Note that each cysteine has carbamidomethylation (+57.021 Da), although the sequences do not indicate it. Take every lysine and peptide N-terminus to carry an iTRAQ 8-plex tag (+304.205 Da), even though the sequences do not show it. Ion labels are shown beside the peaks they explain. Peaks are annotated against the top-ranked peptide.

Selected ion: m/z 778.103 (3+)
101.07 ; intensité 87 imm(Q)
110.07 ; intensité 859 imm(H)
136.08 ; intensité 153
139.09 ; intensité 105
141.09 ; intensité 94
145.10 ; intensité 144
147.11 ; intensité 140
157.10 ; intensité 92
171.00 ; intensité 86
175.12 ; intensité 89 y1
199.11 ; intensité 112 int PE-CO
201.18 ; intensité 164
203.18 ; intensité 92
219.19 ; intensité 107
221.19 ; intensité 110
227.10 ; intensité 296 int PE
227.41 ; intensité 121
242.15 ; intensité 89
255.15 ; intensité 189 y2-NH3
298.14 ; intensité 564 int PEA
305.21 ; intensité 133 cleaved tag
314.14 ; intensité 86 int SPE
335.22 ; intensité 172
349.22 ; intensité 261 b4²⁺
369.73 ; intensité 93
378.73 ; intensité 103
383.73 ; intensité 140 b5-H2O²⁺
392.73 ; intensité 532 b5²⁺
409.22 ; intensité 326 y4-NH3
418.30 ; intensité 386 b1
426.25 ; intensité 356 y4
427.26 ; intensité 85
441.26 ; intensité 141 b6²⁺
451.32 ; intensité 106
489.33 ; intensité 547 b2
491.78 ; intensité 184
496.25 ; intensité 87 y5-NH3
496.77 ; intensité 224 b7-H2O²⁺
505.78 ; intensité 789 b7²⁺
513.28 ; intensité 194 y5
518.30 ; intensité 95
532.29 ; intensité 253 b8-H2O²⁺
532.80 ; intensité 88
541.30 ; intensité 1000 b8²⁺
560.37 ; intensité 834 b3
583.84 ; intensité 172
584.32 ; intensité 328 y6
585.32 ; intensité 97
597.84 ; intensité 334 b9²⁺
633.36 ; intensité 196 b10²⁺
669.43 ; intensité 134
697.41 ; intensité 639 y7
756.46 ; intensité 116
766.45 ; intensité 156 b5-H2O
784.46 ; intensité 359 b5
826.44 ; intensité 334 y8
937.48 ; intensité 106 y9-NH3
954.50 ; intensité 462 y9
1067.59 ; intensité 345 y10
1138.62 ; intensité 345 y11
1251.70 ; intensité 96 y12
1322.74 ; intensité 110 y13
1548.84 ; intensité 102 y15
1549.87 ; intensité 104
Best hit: LAAHSPEALALQELASPGPR (confidence 0.99)
Monoisotopic mass: 2331.2853 Da | Intensity explained: 80% | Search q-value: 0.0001

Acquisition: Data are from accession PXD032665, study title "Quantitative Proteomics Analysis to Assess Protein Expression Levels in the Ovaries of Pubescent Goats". The sample analysed here came from Capra hircus. Recorded for this sample: strain: Anhui white goat; material: ovary; itraq mix: prepubertal and pubertal ovaries. Digested with trypsin. Recorded on Q Exactive HF.